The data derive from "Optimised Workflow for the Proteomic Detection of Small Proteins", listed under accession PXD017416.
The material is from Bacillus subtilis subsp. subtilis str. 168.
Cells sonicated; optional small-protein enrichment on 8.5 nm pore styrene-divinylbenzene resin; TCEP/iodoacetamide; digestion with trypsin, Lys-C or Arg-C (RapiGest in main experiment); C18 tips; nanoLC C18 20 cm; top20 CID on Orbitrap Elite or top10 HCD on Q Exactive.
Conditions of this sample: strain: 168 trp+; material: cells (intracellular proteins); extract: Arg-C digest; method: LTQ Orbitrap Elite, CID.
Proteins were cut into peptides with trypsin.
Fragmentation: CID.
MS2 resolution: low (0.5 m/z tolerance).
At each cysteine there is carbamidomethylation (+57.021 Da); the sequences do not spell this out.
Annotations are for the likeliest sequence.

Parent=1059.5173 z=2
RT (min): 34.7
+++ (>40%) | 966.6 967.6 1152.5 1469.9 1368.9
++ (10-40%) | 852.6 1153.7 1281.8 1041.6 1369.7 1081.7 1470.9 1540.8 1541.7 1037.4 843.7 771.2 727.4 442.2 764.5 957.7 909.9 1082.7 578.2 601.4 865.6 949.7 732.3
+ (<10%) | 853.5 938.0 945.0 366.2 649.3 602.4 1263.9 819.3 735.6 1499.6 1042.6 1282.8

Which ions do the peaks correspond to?
y6 601.4, y7 764.5, y8 865.6, y10 1081.7, y12 1281.8, y13 1368.9, y14 1469.9, y14 2+ 735.6, y15 1540.8, y15 2+ 771.2, y16 2+ 852.6, y17 2+ 909.9, b5 578.2, b6 649.3, b10 1037.4, y9-NH3 949.7, y18-H2O 2+ 957.7, b7-H2O 732.3, b8-H2O 819.3, b14-H2O 1499.6, y9 or b9 966.6, y11 or b11 1152.5, y10 M+1 1082.7, y12 M+1 1282.8, y13 M+1 1369.7, y14 M+1 1470.9, y15 M+1 1541.7

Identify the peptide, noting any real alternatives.
ADIDYATSEADTTYGKLGVK (confident, 99%)

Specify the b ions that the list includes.
b5, b6 and b10.